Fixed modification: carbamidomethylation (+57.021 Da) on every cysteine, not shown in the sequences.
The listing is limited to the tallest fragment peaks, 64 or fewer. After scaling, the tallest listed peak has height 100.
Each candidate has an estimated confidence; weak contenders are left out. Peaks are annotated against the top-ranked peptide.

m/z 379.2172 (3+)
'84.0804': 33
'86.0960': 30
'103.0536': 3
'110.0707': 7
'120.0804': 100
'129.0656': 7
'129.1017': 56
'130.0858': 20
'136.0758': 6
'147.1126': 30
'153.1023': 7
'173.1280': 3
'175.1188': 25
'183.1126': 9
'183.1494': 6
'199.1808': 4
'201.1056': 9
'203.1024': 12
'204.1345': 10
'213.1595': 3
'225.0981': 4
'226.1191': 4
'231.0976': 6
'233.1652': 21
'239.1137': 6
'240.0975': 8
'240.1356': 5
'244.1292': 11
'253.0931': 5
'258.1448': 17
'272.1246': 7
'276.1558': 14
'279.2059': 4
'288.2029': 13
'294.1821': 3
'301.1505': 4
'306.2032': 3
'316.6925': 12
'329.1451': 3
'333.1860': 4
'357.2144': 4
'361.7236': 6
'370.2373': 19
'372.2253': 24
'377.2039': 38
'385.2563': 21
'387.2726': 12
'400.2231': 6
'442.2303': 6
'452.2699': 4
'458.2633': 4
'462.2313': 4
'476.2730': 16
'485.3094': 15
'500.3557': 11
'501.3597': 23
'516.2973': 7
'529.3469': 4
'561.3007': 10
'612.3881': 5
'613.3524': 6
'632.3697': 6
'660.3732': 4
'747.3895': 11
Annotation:
y_1+ +K: 147.1126
y_2+ +E: 276.1558
y_3+ +T: 377.2039
y_4+ +V: 476.2730
y_7+ +DGV: 747.3895
b_5+: 561.3007
b_6+ +V: 660.3732
y_1-H2O+: 129.1017
y_1-NH3+: 130.0858
y_2-H2O+: 258.1448
y_4-H2O+: 458.2633
b_3-NH3+: 372.2253
b_4-NH3++: 244.1292
a_2+: 233.1652
TE-CO internal: 203.1024
TE internal: 231.0976
DGV internal: 272.1246
KDG internal: 301.1505
IKD internal: 357.2144
KDGV internal: 400.2231
immonium K-NH3: 84.0804
immonium L/I: 86.0960
immonium F: 120.0804
Best match: FIKDGVVTEK
Est. probability: 0.99
Modified residues: none | Theoretical neutral mass: 1134.6285 Da | Mass error: +1.1 ppm | Backbone bonds with an ion: 6 of 9 | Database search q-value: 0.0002 | Residues the ladder does not order: F1-K3, D4-G5

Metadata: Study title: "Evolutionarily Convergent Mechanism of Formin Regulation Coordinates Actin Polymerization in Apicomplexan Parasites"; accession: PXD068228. Source species: Toxoplasma gondii ME49. Sample conditions: strain: ME49; extract: in-gel tryptic digest. Protein cleavage by trypsin. Spectra were acquired on Orbitrap Eclipse.